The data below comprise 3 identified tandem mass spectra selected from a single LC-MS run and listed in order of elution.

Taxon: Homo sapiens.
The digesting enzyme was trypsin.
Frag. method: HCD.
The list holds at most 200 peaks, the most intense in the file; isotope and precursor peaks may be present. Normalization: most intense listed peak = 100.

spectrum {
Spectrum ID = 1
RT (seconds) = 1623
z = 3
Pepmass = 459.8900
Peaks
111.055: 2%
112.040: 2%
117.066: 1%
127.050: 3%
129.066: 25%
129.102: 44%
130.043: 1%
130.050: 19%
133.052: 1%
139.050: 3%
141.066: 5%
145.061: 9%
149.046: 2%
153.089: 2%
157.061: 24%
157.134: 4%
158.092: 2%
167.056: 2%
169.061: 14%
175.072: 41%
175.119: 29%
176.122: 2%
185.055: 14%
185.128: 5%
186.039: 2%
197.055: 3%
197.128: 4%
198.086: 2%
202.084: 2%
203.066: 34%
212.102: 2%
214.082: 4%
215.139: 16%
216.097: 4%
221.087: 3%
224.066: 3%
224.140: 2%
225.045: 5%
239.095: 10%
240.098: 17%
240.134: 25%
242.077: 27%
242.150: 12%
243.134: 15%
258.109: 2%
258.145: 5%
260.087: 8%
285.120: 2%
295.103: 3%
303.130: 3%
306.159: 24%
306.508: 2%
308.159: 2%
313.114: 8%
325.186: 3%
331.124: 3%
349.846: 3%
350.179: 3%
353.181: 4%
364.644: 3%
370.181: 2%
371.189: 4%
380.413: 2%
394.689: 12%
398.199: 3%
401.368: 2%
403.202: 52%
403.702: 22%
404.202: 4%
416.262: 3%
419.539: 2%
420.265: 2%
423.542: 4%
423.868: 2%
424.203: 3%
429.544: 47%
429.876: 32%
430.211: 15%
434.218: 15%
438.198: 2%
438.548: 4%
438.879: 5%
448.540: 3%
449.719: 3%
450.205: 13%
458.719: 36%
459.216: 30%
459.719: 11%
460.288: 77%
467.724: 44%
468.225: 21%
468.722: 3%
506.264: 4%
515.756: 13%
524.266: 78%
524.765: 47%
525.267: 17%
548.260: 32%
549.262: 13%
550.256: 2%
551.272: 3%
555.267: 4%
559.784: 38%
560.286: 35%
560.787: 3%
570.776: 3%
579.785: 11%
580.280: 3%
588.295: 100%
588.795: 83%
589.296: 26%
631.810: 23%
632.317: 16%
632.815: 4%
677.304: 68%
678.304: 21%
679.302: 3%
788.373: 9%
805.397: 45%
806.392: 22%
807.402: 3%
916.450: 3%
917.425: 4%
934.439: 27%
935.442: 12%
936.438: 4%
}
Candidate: N(deam)SGALEKENQMR, 0.90
Mods: deamidation on N1
Calculated monoisotopic mass: 1376.6354 Da
Precursor error: +9.2 ppm
Measured neutral mass: 1376.648 Da
What each peak is: 117.07 -> int. SG-CO, 127.05 -> int. SG-H2O, 129.07 -> int. GA, 145.06 -> int. SG, 157.13 -> int. AL-CO, 158.09 -> y1-NH3, 175.07 -> a2, 175.12 -> y1, 176.12 -> y1 M+1, 185.06 -> b2-H2O, 185.13 -> int. AL, 186.04 -> b2-NH3, 198.09 -> int. SGA-H2O, 203.07 -> b2, 215.14 -> int. LE-CO, 216.10 -> int. SGA, 240.13 -> int. EK-H2O, 242.08 -> b3-H2O, 242.15 -> int. GAL, 243.13 -> int. LE, 258.15 -> int. EK, 260.09 -> b3, 303.13 -> a4, 306.16 -> y2, 313.11 -> b4-H2O, 331.12 -> b4, 394.69 -> y6-NH3 2+, 403.20 -> y6 2+, 403.70 -> y6 2+ M+1, 404.20 -> y6 2+ M+2, 434.22 -> y3, 467.72 -> y7 2+, 468.23 -> y7 2+ M+1, 468.72 -> y7 2+ M+2, 515.76 -> y8-NH3 2+, 524.27 -> y8 2+, 524.77 -> y8 2+ M+1, 525.27 -> y8 2+ M+2, 548.26 -> y4, 549.26 -> y4 M+1, 551.27 -> y9-NH3 2+, 559.78 -> y9 2+, 560.29 -> y9 2+ M+1, 560.79 -> y9 2+ M+2, 579.79 -> y10-NH3 2+, 588.30 -> y10 2+, 588.80 -> y10 2+ M+1, 589.30 -> y10 2+ M+2, 631.81 -> y11 2+, 632.32 -> y11 2+ M+1, 632.82 -> y11 2+ M+2, 677.30 -> y5, 678.30 -> y5 M+1, 679.30 -> y5 M+2, 788.37 -> y6-NH3, 805.40 -> y6, 934.44 -> y7, 935.44 -> y7 M+1, 936.44 -> y7 M+2

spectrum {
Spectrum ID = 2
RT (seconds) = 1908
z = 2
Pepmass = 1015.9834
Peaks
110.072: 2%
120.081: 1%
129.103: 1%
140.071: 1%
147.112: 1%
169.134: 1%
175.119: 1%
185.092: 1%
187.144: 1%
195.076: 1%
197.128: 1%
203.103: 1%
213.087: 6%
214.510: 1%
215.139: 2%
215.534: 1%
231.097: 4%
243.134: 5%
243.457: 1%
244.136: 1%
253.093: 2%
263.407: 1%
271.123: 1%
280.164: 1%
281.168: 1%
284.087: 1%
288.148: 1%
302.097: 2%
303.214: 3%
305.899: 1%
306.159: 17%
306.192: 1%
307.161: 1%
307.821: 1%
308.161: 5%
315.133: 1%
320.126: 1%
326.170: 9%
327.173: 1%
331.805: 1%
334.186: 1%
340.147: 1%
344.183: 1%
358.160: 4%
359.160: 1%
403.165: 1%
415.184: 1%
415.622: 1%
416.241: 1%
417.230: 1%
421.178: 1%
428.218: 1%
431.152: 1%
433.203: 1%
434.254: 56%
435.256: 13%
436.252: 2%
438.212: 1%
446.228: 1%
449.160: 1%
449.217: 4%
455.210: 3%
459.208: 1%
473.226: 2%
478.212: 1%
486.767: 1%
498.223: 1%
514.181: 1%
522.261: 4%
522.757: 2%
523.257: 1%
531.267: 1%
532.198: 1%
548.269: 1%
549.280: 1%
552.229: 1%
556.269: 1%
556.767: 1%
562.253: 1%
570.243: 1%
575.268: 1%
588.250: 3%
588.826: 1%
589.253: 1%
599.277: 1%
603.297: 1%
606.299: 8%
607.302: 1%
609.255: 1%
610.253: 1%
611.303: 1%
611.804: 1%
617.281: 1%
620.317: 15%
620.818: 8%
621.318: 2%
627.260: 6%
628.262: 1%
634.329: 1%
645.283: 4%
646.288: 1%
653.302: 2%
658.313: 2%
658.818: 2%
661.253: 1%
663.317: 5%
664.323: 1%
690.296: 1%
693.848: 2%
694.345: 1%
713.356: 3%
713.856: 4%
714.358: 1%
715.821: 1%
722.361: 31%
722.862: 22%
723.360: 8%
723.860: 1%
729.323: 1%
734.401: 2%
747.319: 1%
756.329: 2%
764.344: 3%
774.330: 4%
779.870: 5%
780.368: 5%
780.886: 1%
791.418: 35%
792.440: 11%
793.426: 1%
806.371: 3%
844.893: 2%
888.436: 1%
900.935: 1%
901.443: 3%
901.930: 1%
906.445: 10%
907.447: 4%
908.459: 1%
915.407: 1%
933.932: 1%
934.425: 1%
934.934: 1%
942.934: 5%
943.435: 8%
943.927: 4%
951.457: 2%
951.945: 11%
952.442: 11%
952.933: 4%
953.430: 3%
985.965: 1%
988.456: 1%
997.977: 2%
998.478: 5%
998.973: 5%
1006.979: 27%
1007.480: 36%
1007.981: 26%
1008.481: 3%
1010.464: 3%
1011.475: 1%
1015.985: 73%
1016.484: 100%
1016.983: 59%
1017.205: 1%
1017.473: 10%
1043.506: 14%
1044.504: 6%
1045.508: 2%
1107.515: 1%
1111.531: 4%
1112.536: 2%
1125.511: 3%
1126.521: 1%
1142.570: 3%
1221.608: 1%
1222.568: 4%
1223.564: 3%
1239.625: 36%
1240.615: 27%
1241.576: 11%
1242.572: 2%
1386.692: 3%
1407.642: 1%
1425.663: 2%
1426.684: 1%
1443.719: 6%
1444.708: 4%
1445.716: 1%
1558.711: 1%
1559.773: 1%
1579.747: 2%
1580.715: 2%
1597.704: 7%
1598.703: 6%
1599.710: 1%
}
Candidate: ETLEDGFPVHDGKGDMRK, 0.99
Mods: none
Calculated monoisotopic mass: 2029.9527 Da
Precursor error: -0.2 ppm
Measured neutral mass: 2029.952 Da
What each peak is: 110.07 -> Imm-H, 120.08 -> Imm-F, 129.10 -> y1-H2O, 147.11 -> y1, 169.13 -> int. PV-CO, 187.14 -> int. TL-CO, 197.13 -> int. PV, 203.10 -> a2, 213.09 -> b2-H2O, 215.14 -> int. TL, 231.10 -> b2, 243.13 -> int. LE, 244.14 -> int. LE M+1, 253.09 -> int. HD, 284.09 -> int. EDG-H2O, 288.15 -> int. MR, 302.10 -> int. EDG, 303.21 -> y2, 320.13 -> int. DGF, 326.17 -> b3-H2O, 327.17 -> b3-H2O M+1, 334.19 -> int. PVH, 340.15 -> int. LED-H2O, 344.18 -> b3, 358.16 -> int. LED, 415.18 -> int. LEDG, 416.24 -> y3-H2O, 417.23 -> y3-NH3, 434.25 -> y3, 435.26 -> y3 M+1, 438.21 -> int. HDGK, 449.22 -> int. PVHD, 455.21 -> b4-H2O, 459.21 -> int. TLED, 473.23 -> b4, 522.26 -> y9 2+, 531.27 -> y4-H2O, 549.28 -> y4, 570.24 -> b5-H2O, 588.25 -> b5, 589.25 -> b5 M+1, 606.30 -> y5, 607.30 -> y5 M+1, 611.30 -> y11-H2O 2+, 611.80 -> y11-NH3 2+, 620.32 -> y11 2+, 620.82 -> y11 2+ M+1, 621.32 -> y11 2+ M+2, 627.26 -> b6-H2O, 628.26 -> b6-H2O M+1, 634.33 -> int. PVHDGK, 693.85 -> y12 2+, 694.35 -> y12 2+ M+1, 713.36 -> y13-H2O 2+, 713.86 -> y13-NH3 2+, 714.36 -> y13-NH3 2+ M+1, 722.36 -> y13 2+, 722.86 -> y13 2+ M+1, 723.36 -> y13 2+ M+2, 723.86 -> y13 2+ M+3, 734.40 -> y6, 774.33 -> b7-H2O, 779.87 -> y14 2+, 780.37 -> y14 2+ M+1, 791.42 -> y7, 888.44 -> y8-H2O, 900.94 -> y16 2+, 906.45 -> y8, 907.45 -> y8 M+1, 933.93 -> b17-H2O 2+, 934.43 -> b17-NH3 2+, 934.93 -> b17-NH3 2+ M+1, 942.93 -> b17 2+, 943.44 -> b17 2+ M+1, 951.46 -> y17 2+, 988.46 -> b9, 1006.98 -> prec-H2O 2+, 1007.48 -> prec-H2O 2+ M+1, 1007.98 -> prec-H2O 2+ M+2, 1008.48 -> prec-H2O 2+ M+3, 1015.99 -> prec 2+, 1016.48 -> prec 2+ M+1, 1016.98 -> prec 2+ M+2, 1043.51 -> y9, 1044.50 -> y9 M+1, 1045.51 -> y9 M+2, 1107.52 -> b10-H2O, 1125.51 -> b10, 1126.52 -> b10 M+1, 1142.57 -> y10, 1221.61 -> y11-H2O, 1239.63 -> y11, 1386.69 -> y12, 1407.64 -> b13-H2O, 1425.66 -> b13, 1426.68 -> y13-NH3, 1443.72 -> y13, 1597.70 -> b15, 1598.70 -> b15 M+1, 1599.71 -> b15 M+2

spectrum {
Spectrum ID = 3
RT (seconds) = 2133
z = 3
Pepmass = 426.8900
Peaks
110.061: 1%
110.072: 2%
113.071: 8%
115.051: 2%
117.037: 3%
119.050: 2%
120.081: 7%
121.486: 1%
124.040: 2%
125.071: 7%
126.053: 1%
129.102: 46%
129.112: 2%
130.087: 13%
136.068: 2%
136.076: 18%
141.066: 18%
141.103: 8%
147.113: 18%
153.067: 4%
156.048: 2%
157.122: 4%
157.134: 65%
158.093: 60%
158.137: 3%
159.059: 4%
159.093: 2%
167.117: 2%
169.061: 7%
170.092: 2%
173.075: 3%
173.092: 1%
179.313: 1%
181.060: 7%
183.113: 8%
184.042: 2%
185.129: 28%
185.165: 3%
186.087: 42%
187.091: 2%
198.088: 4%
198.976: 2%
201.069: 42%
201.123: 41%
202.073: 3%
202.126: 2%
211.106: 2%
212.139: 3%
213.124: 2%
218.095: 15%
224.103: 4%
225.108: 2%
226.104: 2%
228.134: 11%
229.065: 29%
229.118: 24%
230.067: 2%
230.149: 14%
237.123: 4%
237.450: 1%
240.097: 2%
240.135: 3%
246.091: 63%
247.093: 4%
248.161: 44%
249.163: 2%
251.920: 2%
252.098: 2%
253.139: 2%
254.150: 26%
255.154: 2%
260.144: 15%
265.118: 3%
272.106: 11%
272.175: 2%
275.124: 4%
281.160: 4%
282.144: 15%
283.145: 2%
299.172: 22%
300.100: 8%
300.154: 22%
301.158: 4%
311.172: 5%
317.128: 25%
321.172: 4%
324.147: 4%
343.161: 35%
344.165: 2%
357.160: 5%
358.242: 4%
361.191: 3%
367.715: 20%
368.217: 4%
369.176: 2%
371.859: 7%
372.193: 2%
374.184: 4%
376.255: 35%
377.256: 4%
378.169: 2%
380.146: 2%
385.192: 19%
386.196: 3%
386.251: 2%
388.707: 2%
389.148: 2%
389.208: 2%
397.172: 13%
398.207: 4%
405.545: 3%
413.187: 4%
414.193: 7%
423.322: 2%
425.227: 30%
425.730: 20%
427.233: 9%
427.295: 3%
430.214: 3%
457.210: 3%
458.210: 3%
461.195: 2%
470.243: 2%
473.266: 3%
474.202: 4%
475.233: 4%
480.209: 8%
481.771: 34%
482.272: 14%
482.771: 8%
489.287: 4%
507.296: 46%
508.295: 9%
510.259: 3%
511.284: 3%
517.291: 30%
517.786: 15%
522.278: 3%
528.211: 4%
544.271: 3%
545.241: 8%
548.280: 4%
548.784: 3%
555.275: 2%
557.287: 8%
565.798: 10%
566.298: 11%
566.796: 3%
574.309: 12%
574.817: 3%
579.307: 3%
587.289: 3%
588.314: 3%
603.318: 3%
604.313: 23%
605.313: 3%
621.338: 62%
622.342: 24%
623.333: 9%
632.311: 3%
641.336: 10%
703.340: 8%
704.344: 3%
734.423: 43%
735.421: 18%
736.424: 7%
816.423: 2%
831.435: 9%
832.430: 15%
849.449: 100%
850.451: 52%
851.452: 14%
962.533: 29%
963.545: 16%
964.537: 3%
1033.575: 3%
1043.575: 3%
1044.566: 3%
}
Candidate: MNALDLNMKTK, 0.99
Mods: none
Calculated monoisotopic mass: 1277.6472 Da
Precursor error: +0.8 ppm
Measured neutral mass: 1277.648 Da
What each peak is: 129.10 -> y1-H2O, 130.09 -> y1-NH3, 147.11 -> y1, 157.13 -> int. AL-CO, 158.09 -> int. NA-CO, 158.14 -> int. AL-CO M+1, 185.13 -> int. AL, 186.09 -> int. NA, 187.09 -> int. NA M+1, 201.12 -> int. LD-CO, 202.13 -> int. LD-CO M+1, 218.10 -> a2, 228.13 -> int. LN, 229.07 -> b2-NH3, 229.12 -> int. LD, 230.07 -> b2-NH3 M+1, 230.15 -> y2-H2O, 246.09 -> b2, 247.09 -> b2 M+1, 248.16 -> y2, 249.16 -> y2 M+1, 254.15 -> y4 2+, 260.14 -> int. MK, 299.17 -> int. NAL, 300.10 -> b3-NH3, 300.15 -> int. ALD, 301.16 -> int. ALD M+1, 311.17 -> y5 2+, 317.13 -> b3, 343.16 -> int. DLN, 344.17 -> int. DLN M+1, 358.24 -> y3-H2O, 361.19 -> int. MKT, 367.72 -> y6 2+, 368.22 -> y6 2+ M+1, 374.18 -> int. NMK, 376.26 -> y3, 377.26 -> y3 M+1, 413.19 -> b4-NH3, 425.23 -> y7 2+, 425.73 -> y7 2+ M+1, 430.21 -> b4, 474.20 -> int. DLNM, 475.23 -> int. NMKT, 481.77 -> y8 2+, 482.27 -> y8 2+ M+1, 482.77 -> y8 2+ M+2, 489.29 -> y4-H2O, 507.30 -> y4, 508.30 -> y4 M+1, 517.29 -> y9 2+, 528.21 -> b5-NH3, 545.24 -> b5, 565.80 -> y10-NH3 2+, 566.30 -> y10-NH3 2+ M+1, 566.80 -> y10-NH3 2+ M+2, 574.31 -> y10 2+, 604.31 -> y5-NH3, 605.31 -> y5-NH3 M+1, 621.34 -> y5, 622.34 -> y5 M+1, 734.42 -> y6, 735.42 -> y6 M+1, 736.42 -> y6 M+2, 831.44 -> y7-H2O, 832.43 -> y7-NH3, 849.45 -> y7, 850.45 -> y7 M+1, 851.45 -> y7 M+2, 962.53 -> y8, 963.55 -> y8 M+1, 1033.58 -> y9